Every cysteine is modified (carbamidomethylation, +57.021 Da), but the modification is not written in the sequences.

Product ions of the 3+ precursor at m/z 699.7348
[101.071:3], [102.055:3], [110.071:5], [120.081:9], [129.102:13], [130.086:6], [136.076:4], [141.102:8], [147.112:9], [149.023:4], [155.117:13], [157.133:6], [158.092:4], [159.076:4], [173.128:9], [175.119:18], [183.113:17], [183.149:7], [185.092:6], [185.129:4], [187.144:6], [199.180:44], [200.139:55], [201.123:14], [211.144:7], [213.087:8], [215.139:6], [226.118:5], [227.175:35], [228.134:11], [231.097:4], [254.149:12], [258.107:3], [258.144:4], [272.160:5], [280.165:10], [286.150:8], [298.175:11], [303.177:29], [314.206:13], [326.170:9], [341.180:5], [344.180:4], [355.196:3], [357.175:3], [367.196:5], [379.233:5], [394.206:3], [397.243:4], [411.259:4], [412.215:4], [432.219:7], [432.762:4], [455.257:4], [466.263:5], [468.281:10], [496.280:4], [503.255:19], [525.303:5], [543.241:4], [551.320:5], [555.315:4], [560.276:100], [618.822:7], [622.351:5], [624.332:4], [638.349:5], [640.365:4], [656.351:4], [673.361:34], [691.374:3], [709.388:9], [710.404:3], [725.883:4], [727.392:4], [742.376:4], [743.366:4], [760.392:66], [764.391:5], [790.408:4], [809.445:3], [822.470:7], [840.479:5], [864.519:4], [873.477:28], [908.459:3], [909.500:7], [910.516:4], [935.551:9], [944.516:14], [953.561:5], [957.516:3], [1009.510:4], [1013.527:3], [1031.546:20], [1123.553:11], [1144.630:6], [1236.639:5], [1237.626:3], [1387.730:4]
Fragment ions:
- y5, 560.276
- y7, 760.392
- a2, 199.180
- b2, 227.175
- y6, 673.361
- y2, 303.177
- y8, 873.477
- y10, 1031.546
- y4, 503.255
- y1, 175.119
- internal LS-H2O, 183.113
- internal LS, 201.123
- y9, 944.516
- b3, 314.206
- internal VAT-H2O, 254.149
- internal LSP, 298.175
- internal PLSVA, 468.281
- internal LSP-H2O, 280.165
- internal LS-CO, 173.128
- b10-H2O, 935.551
- y2-NH3, 286.150
- internal PL, 211.144
- internal PL-CO, 183.149
- y3, 432.219
- y11, 1144.630
- internal AL-CO, 157.133
- internal SP, 185.092
- b10, 953.561
- internal VAT, 272.160
- b9-H2O, 864.519
- y1-NH3, 158.092
- internal AL, 185.129
- y7-NH3, 743.366
- b4, 411.259
- y7-H2O, 742.376
- internal SA, 159.076
- internal SVA, 258.144
- internal PLSV, 397.243
- internal EQ, 258.107
- immonium Q, 101.071
- immonium E, 102.055
- y10-H2O, 1013.527
Call: LLSPLSVATALSALSLGAEQR
How sure: confident, 99%
Alternative assignments: n/a
Modifications: none
Molecular formula: C92H161N25O30
Theoretical neutral mass: 2096.1841 Da
Explained intensity: 63%
Bonds covered: 14 of 20
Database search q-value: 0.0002
Observed mass: 2096.183 Da

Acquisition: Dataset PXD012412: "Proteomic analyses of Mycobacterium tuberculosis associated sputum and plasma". The study covers Mycobacterium tuberculosis and Homo sapiens. Experimental condition: extract: FASP tryptic digest. The proteins had been digested by trypsin. The spectra come from Q Exactive, and fragmentation was by HCD.